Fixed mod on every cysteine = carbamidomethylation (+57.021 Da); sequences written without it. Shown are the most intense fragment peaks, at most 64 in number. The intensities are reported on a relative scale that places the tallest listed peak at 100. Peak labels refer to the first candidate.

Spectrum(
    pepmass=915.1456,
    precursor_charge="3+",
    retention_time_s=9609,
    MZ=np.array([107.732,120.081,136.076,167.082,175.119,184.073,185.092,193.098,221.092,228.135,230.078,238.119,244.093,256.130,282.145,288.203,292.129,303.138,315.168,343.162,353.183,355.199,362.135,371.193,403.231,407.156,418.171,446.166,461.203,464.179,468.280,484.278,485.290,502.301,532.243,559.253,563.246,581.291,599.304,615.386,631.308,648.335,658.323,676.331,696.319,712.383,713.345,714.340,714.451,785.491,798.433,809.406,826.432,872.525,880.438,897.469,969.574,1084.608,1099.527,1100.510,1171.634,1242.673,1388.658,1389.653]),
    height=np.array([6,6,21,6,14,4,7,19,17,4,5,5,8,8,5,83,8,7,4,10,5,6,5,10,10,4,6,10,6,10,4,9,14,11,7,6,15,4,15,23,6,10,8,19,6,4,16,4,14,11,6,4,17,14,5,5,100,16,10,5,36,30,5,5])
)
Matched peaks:
  175.119 y1
  288.203 y2
  403.231 y3
  502.301 y4
  615.386 y5
  714.451 y6
  785.491 y7
  872.525 y8
  969.574 y9
  485.290 y9++
  1084.608 y10
  1171.634 y11
  1242.673 y12
  221.092 b2
  292.129 b3
  464.179 b5
  563.246 b6
  676.331 b7
  1388.658 b14
  446.166 b5-H2O
  658.323 b7-H2O
  193.098 a2
  648.335 a7
  167.082 int. PS-H2O
  185.092 int. PS
  228.135 int. NL
  230.078 int. DN
  238.119 int. PSA-H2O
  244.093 int. AGD
  256.130 int. PSA
  343.162 int. LDN
  355.199 int. PSAV
  371.193 int. PTTA
  407.156 int. YAGD
  468.280 int. PSAVL
  484.278 int. PTTAL
  599.304 int. PTTALD
  136.076 immonium Y
  1389.653 b14 isotope
Top hit: GYAGDVLPTTALDNLASDPSAVLVDIR
Estimated confidence: 0.99
Next best: none
Chemical formula: C120H195N31O42 | Theoretical neutral mass: 2742.4076 Da | Mass error: +2.7 ppm | Intensity explained: 80% | Bonds covered: 18 of 26 | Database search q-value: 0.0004 | Protein: Rhodanese domain-containing protein (D9Q98_001327, A0A9D4TZV5) | Position in protein: 232-258 | Precursor neutral mass: 2742.415 Da

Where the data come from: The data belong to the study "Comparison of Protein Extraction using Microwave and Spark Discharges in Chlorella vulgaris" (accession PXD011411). Biological source: Chlorella vulgaris. Conditions of this sample: material: whole cells; treatment: spark discharge; extract: pellet; time: directly processed. Digestion enzyme: trypsin. MS/MS on Q Exactive, fragmentation by HCD.